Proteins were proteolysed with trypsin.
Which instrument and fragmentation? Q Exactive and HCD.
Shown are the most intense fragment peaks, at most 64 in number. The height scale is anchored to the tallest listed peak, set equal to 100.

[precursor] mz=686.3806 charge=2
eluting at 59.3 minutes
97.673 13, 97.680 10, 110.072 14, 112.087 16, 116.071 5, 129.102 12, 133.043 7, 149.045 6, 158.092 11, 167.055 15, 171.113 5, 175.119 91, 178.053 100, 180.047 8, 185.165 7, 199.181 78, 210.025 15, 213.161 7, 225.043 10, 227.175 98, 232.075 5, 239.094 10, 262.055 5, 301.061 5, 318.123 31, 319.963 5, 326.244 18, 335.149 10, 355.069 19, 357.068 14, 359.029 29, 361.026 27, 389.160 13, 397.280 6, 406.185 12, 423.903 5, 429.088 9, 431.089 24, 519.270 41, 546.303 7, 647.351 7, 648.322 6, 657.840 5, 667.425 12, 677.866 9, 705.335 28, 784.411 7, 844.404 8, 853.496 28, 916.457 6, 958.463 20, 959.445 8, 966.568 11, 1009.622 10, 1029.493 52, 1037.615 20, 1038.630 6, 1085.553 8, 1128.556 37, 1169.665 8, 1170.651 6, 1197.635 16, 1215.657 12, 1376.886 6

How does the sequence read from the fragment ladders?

The precursor at m/z 686.3806, charge 2+, has a neutral mass of 1370.747 Da.

y series, read from the C-terminus, starting from water plus a proton (19.018):
y1 175.119: +156.101 = R
y2 335.149: +160.030 = C(+57.02)
y3 406.185: +71.036 = A
y4 519.270: +113.085 = L/I
y5 648.322: +129.052 = E
y6 705.335: +57.013 = G
Remainder from the last y ion to MH+: 666.42 = an unread stretch

Reading the b ions from the N-terminus, with a proton (1.007) as the start:
b2 227.175: +226.168 = possibly L/I + L/I
b3 326.244: +99.069 = V
b4 397.280: +71.036 = A
b6 667.425: +270.145 = tentatively N + R, order unknown
b? 853.496: +186.071 = tentatively W, or A + D, or E + G, order unknown
b? 966.568: +113.072 = L/I
b? 1037.615: +71.047 = A
b? 1197.635: +160.020 = C(+57.02)
From the last b ion up to MH+ less water: 156.11 = R

Together the steps give [226.168]VA[270.145]GELAC[+57.0215]R, with each open stretch written as its mass. Leu and Ile weigh the same, so both are written L.

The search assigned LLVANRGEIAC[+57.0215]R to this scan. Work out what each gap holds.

226.168 Da is LL, whose residues add up to 226.168.
270.145 Da is NR, whose residues add up to 270.144.
The whole peptide comes to 1370.745 Da, against 1370.747 measured.

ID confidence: 98%
Ion assignments:
* 112.09 = immonium R-NH3
* 133.04 = immonium C(cam)
* 158.09 = y1-NH3
* 171.11 = internal VA
* 175.12 = y1
* 185.17 = internal LV-CO
* 199.18 = a2
* 213.16 = internal LV
* 227.18 = b2
* 232.08 = internal AC[+57.0215]
* 318.12 = y2-NH3
* 326.24 = b3
* 335.15 = y2
* 389.16 = y3-NH3
* 397.28 = b4
* 406.19 = y3
* 519.27 = y4
* 648.32 = y5
* 667.43 = b6
* 677.87 = p-NH3 2+
* 705.34 = y6
* 844.40 = y7-NH3
* 853.50 = b8
* 958.46 = y8-NH3
* 966.57 = b9
* 1009.62 = a10
* 1029.49 = y9-NH3
* 1037.62 = b10
* 1128.56 = y10-NH3
* 1197.64 = b11